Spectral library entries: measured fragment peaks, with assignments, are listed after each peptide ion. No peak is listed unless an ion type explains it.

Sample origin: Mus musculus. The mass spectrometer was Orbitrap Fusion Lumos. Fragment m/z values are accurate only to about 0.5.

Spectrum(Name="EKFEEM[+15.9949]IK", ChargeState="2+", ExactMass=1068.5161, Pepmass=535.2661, mz_values=[129.15, 147.12, 240.18, 258.16, 260.19, 387.26, 405.28, 407.18, 408.11, 517.20, 645.26, 647.29, 665.30, 666.33, 812.37, 813.34], intensity_values=[1000, 162, 269, 68, 91, 72, 44, 97, 35, 47, 43, 38, 102, 47, 146, 83], annotation=["y1-H2O", "y1", "b2-H2O", "b2", "y2", "b3-H2O", "b3", "y3", "y3 13C", "b4-NH3", "b5-H2O", "y5-H2O", "y5", "y5 13C", "y6", "y6 13C"])
Confidence in the match: almost certain

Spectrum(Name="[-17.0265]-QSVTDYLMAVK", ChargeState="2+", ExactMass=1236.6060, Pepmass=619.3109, mz_values=[129.17, 136.14, 147.15, 171.15, 199.14, 246.19, 270.12, 280.14, 298.14, 300.21, 317.23, 371.25, 381.24, 399.21, 448.28, 449.19, 514.27, 561.24, 562.09, 677.23, 724.36, 725.26, 790.36, 821.39, 839.43, 840.46, 940.48, 941.40], intensity_values=[482, 508, 1000, 237, 157, 527, 214, 252, 270, 123, 471, 160, 677, 449, 617, 230, 379, 550, 173, 232, 593, 215, 124, 132, 393, 161, 292, 178], annotation=["y1-H2O", "immonium Y", "y1", "a2", "b2", "y2", "a3", "b3-H2O", "b3", "y3-NH3", "y3", "a4", "b4-H2O", "b4", "y4", "y4 13C", "b5", "y5", "y5 13C", "b6", "y6", "y6 13C", "b7", "y7-H2O", "y7", "y7 13C", "y8", "y8 13C"])
Confidence in the match: almost certain

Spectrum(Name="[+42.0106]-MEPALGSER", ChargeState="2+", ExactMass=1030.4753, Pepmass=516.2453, mz_values=[146.08, 157.13, 174.08, 175.13, 286.15, 303.18, 304.11, 365.31, 391.33, 400.14, 448.22, 449.19, 561.22, 562.29, 632.33, 729.36, 730.38, 858.44], intensity_values=[375, 471, 287, 1000, 185, 205, 215, 482, 166, 151, 813, 216, 962, 172, 651, 965, 569, 168], annotation=["a1", "y1-H2O", "b1", "y1", "y2-H2O", "b2", "y2", "y7²⁺", "y3", "b3", "y4", "y4 13C", "y5", "y5 13C", "y6", "y7", "y7 13C", "y8"])
Confidence in the match: almost certain